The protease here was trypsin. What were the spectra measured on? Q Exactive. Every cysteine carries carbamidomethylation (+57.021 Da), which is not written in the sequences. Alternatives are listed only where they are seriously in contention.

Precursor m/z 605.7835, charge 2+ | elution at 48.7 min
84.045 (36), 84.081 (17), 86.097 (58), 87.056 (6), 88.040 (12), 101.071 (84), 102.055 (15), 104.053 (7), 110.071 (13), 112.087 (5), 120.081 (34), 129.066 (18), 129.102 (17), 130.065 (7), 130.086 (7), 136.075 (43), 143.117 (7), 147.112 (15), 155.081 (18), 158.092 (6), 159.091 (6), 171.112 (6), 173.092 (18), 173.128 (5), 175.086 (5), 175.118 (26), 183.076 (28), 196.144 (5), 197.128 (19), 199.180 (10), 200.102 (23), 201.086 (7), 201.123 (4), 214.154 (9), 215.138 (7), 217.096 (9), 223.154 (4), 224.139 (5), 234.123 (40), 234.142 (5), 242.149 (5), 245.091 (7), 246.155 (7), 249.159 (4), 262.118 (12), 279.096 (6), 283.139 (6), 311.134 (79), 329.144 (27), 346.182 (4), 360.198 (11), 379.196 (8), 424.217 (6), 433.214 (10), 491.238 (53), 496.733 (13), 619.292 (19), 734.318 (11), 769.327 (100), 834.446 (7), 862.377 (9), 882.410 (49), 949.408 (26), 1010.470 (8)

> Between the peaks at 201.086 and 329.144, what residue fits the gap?
It works out to 128.058, which fits glutamine (Q) (residue mass 128.059).

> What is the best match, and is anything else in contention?
EAQLYDMNAR
Confidence: 0.90

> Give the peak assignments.
Imm-E-18 at 84.045 | Imm-L/I at 86.097 | Imm-N at 87.056 | Imm-D at 88.040 | Imm-Q at 101.071 | a1 at 102.055 | Imm-M at 104.053 | Imm-R-17 at 112.087 | Imm-Y at 136.075 | y1-17 at 158.092 | a2 at 173.092 | y1 at 175.118 | b2-18 at 183.076 | AQ internal at 200.102 | b2 at 201.086 | QL-28 internal at 214.154 | QL internal at 242.149 | y2 at 246.155 | YD internal at 279.096 | b3-18 at 311.134 | b3 at 329.144 | y3 at 360.198 | b4-18 at 424.217 | y4 at 491.238 | y8-18^2 at 496.733 | y6 at 769.327 | y7 at 882.410 | y8 at 1010.470

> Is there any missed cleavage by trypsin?
Missed sites: 0.